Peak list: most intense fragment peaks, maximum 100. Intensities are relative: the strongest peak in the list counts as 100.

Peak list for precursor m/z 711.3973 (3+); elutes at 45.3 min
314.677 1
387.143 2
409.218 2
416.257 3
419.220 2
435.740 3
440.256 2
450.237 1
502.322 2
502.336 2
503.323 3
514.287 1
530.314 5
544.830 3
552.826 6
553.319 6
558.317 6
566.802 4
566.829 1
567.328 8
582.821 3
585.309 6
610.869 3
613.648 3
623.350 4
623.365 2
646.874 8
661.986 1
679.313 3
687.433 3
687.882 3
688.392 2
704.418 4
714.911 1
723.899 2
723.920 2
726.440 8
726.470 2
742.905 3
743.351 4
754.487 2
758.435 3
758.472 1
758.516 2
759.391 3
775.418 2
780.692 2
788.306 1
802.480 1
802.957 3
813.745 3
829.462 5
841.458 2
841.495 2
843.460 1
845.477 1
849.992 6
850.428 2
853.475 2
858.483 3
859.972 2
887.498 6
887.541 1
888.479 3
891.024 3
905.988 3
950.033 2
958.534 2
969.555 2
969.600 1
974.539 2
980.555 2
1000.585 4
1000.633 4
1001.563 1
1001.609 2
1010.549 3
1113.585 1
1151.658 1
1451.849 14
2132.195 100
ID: RPYIPVDKYLEAGTLPTAK
Chance of being right: 99%
PTMs: none
Elemental formula: C99H158N24O28
Theoretical neutral mass: 2131.1677 Da
Mass error: +1.1 ppm
Bonds covered: 9 of 18
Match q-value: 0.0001
Neutral mass: 2131.170 Da
Residues the ladder does not order: R1-Y3, P5-V6, A12-L15, P16-K19
Peak assignments: 416.257 y(4), 435.740 y(9)-NH3++, 530.314 b(4), 566.802 b(9)++, 623.350 b(10)++, 687.882 b(11)++, 726.440 b(6), 742.905 b(13)-H2O++, 758.435 y(8), 841.458 b(7), 849.992 y(16)-NH3++, 858.483 y(16)++, 887.498 y(9), 969.555 b(8), 1000.585 y(10), 2132.195 precursor

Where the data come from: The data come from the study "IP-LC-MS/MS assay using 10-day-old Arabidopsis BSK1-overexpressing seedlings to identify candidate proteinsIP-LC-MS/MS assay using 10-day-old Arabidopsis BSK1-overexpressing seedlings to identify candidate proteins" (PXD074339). Source species: Arabidopsis thaliana. Sample conditions: material: seedlings; time: 10 days; extract: anti-GFP immunoprecipitation. Proteins were proteolysed with trypsin. Peptides were fragmented with CID and the spectra were recorded on timsTOF Pro.